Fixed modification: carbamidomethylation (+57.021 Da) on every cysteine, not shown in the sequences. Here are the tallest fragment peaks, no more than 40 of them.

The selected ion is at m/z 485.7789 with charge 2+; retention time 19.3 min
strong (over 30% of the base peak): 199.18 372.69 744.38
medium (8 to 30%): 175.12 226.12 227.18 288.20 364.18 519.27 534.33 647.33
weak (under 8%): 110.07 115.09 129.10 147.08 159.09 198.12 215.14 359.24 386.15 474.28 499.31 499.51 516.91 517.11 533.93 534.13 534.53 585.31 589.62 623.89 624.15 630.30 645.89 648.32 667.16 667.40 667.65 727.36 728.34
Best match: IIPQCIAR
How sure: 99%
Other candidates: none close
PTMs: only the fixed ones; Molecular formula: C42H75N13O11S; Precursor mass error: +0.3 ppm; Bond coverage: 5 of 7; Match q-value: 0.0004
Peaks accounted for: {"175.12": "y1", "198.12": "int PQ-CO", "199.18": "a2", "226.12": "int PQ", "227.18": "b2", "359.24": "y3", "364.18": "y6-NH3²⁺", "372.69": "y6²⁺", "386.15": "int PQC", "519.27": "y4", "630.30": "y5-NH3", "647.33": "y5", "727.36": "y6-NH3", "744.38": "y6"}

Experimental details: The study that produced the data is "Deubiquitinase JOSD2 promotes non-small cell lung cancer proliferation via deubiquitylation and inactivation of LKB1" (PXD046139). Taxon: Homo sapiens. Experimental condition: material: cell lysate affinity pull-down. enzyme=trypsin. The mass spectrometer used was Q Exactive Plus, with HCD as the fragmentation method.